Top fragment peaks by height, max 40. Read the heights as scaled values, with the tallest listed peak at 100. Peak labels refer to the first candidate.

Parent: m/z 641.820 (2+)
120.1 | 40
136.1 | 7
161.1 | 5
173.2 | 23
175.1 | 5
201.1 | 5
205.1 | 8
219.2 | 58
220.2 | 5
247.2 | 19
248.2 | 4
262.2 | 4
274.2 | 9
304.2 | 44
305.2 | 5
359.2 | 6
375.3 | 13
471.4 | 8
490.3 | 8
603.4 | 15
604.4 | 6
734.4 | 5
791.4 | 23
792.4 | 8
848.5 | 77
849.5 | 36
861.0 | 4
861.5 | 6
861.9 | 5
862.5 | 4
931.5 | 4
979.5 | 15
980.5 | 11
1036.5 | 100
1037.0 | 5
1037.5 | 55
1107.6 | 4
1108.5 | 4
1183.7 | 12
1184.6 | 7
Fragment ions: 175.1 = y1; 262.2 = y2; 375.3 = y3; 490.3 = y4; 603.4 = y5; 734.4 = y6; 791.4 = y7; 848.5 = y8; 979.5 = y9; 1036.5 = y10; 1183.7 = y11; 247.2 = b2; 304.2 = b3; 1108.5 = b11; 219.2 = a2; 120.1 = imm F; 604.4 = y5 isotope; 792.4 = y7 isotope; 849.5 = y8 isotope; 980.5 = y9 isotope; 1184.6 = y11 isotope
Top hit: VFGMGGMLDLSR (0.99)
Calculated monoisotopic mass: 1281.6210 Da
Explained intensity: 75%
Bond coverage: 11 of 11
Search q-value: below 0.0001
Species: Nitrosopumilus maritimus

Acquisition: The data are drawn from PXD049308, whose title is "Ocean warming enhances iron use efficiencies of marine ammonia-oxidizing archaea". Material from Nitrosopumilus maritimus SCM1 was analysed. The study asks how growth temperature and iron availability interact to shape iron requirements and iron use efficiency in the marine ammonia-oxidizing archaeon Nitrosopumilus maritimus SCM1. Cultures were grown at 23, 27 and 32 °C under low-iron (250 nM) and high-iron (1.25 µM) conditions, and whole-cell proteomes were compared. Sample details: strain: SCM1; material: whole cells; medium: trace metal clean medium with 1 mM ammonia. Protease used: trypsin. The spectra were recorded on Orbitrap Fusion. MS2 resolution: low (0.5 m/z tolerance).